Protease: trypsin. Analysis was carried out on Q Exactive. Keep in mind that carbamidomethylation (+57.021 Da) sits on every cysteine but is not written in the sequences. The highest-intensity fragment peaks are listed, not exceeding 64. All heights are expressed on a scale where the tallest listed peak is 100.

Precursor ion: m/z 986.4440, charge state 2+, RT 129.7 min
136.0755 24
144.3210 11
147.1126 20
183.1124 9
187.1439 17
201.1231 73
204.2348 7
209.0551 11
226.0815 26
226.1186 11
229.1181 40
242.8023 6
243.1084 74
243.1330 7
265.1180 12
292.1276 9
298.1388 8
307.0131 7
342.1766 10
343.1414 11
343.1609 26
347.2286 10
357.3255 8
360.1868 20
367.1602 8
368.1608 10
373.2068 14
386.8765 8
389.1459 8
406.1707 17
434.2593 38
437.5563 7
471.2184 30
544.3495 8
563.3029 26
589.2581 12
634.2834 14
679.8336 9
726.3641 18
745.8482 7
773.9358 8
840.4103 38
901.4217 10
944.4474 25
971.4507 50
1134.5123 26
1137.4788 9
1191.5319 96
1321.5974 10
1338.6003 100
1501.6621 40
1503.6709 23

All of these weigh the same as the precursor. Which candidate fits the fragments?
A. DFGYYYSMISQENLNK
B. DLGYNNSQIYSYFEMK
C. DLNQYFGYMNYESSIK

C
The counts of b and y ions that match are 1 for A, 2 for B and 15 for C.

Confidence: 99%
Annotated peaks:
  147.1126 y1
  347.2286 y3
  434.2593 y4
  563.3029 y5
  726.3641 y6
  840.4103 y7
  971.4507 y8
  1134.5123 y9
  1191.5319 y10
  1338.6003 y11
  1501.6621 y12
  229.1181 b2
  343.1609 b3
  471.2184 b4
  634.2834 b5
  201.1231 a2
  243.1084 NQ internal
  292.1276 QY internal
  368.1608 YFG internal
  406.1707 NQY internal
  136.0755 imm. Y